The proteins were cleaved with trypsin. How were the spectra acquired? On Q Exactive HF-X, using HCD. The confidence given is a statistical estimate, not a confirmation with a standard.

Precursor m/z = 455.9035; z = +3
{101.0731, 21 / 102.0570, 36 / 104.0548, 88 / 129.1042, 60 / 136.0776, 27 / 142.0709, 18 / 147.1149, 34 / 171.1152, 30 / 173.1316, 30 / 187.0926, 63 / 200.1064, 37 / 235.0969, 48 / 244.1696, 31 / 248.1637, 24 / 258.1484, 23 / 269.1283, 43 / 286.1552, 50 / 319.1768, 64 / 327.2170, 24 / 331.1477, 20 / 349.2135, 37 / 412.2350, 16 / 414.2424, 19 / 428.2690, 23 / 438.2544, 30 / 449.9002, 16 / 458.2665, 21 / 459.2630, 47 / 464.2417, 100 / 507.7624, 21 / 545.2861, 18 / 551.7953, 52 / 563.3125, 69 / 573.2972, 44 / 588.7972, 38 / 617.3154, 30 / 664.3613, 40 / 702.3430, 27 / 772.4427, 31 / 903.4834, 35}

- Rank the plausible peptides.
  {"KETVDETVDTTK": 0.99}

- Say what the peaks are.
  102.0570 = immonium E | 129.1042 = y1-H2O | 147.1149 = y1 | 248.1637 = y2 | 258.1484 = b2 | 349.2135 = y3 | 449.9002 = precursor-H2O+++ | 458.2665 = b4 | 464.2417 = y4 | 563.3125 = y5 | 573.2972 = b5 | 664.3613 = y6 | 702.3430 = b6